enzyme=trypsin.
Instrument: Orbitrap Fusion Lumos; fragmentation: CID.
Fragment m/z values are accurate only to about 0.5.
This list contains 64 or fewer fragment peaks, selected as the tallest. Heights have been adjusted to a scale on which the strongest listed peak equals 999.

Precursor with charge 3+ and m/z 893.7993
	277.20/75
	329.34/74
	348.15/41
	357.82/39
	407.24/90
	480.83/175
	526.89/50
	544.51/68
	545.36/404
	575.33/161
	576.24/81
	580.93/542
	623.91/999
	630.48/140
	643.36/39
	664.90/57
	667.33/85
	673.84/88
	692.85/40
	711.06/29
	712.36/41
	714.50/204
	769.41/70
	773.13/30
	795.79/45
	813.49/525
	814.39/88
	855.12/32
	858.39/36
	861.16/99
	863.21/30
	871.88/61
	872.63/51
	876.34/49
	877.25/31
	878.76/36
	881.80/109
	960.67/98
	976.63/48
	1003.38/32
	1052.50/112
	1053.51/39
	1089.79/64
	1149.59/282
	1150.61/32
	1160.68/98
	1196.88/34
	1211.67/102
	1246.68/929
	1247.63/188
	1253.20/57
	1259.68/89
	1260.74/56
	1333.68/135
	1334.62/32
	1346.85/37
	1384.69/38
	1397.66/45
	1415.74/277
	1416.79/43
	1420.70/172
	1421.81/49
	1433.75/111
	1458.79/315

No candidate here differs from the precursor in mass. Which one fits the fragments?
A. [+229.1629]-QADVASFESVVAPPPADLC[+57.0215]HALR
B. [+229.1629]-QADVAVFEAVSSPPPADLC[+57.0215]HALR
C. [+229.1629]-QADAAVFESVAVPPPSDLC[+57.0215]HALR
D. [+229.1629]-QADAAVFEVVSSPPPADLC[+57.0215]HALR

(B)

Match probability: 0.99
Assignments:
* 407.24 = b6++
* 480.83 = b7++
* 526.89 = y9++
* 545.36 = b8++
* 575.33 = y10++
* 580.93 = b9++
* 623.91 = y11++
* 630.48 = b10++
* 643.36 = b4
* 664.90 = b11-H2O++
* 667.33 = y12++
* 673.84 = b11++
* 711.06 = y13++
* 714.50 = b5
* 769.41 = y6
* 813.49 = b6
* 814.39 = b6 iso1
* 863.21 = b15++
* 960.67 = b7
* 1052.50 = y9
* 1053.51 = y9 iso1
* 1149.59 = y10
* 1150.61 = y10 iso1
* 1160.68 = b9
* 1196.88 = b21++
* 1246.68 = y11
* 1247.63 = y11 iso1
* 1253.20 = b22++
* 1259.68 = b10
* 1260.74 = b10 iso1
* 1333.68 = y12
* 1334.62 = y12 iso1
* 1346.85 = b11
* 1415.74 = b12-H2O
* 1416.79 = b12-H2O iso1
* 1420.70 = y13
* 1421.81 = y13 iso1
* 1433.75 = b12